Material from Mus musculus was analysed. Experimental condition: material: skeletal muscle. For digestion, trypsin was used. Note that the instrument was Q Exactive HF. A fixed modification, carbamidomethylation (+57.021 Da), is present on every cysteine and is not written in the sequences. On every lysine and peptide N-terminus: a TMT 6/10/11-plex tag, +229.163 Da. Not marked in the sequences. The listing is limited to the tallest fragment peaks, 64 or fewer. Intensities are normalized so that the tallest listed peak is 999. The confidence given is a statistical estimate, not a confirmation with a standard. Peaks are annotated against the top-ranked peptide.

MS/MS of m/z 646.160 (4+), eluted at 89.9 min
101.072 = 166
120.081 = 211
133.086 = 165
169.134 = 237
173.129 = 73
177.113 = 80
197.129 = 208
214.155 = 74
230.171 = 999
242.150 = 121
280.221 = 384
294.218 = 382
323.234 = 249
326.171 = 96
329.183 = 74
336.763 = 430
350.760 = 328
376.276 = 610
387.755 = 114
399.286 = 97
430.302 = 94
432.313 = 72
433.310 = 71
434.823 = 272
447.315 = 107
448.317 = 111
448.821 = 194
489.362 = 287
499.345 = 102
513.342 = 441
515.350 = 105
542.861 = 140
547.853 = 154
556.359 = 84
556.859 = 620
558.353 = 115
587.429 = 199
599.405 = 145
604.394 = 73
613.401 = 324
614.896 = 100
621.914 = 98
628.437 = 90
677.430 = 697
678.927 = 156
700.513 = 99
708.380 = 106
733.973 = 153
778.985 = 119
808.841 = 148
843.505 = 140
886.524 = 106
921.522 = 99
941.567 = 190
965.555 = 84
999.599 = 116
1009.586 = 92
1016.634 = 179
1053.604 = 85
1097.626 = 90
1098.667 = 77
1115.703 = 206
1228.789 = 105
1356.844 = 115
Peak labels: 376.28 [y1]; 323.23 [y3 2+]; 387.76 [y4 2+]; 1016.63 [y6]; 1115.70 [y7]; 558.35 [y7 2+]; 1228.79 [y8]; 614.90 [y8 2+]; 1356.84 [y9]; 678.93 [y9 2+]; 778.99 [y11 2+]; 843.51 [y12 2+]; 941.57 [y14 2+]; 587.43 [b1]; 294.22 [b1 2+]; 700.51 [b2]; 350.76 [b2 2+]; 399.29 [b3 2+]; 448.82 [b4 2+]; 513.34 [b5 2+]; 556.86 [b6 2+]; 613.40 [b7 2+]; 677.43 [b8 2+]; 733.97 [b9 2+]; 515.35 [y2-NH3]; 628.44 [y3-NH3]; 886.52 [y5-NH3]; 999.60 [y6-NH3]; 1098.67 [y7-NH3]; 547.85 [b6-H2O 2+]; 604.39 [b7-H2O 2+]; 169.13 [internal PV-CO]; 197.13 [internal PV]; 214.16 [internal IQ-CO]; 242.15 [internal IQ]; 326.17 [internal PVE]; 329.18 [internal SIQ]; 101.07 [imm Q]; 230.17 [cleaved tag]
Sequence: KLPVESIQIVLEELRK (very likely, 90%)
Mods: only the fixed ones | Matched intensity: 70% | Source protein: Vacuolar protein-sorting-associated protein 25 (Vps25, Q9CQ80) | Residues: 68-83 | Protein's organism: Mus musculus | Order not shown by the fragments: L11-E12, L14-R15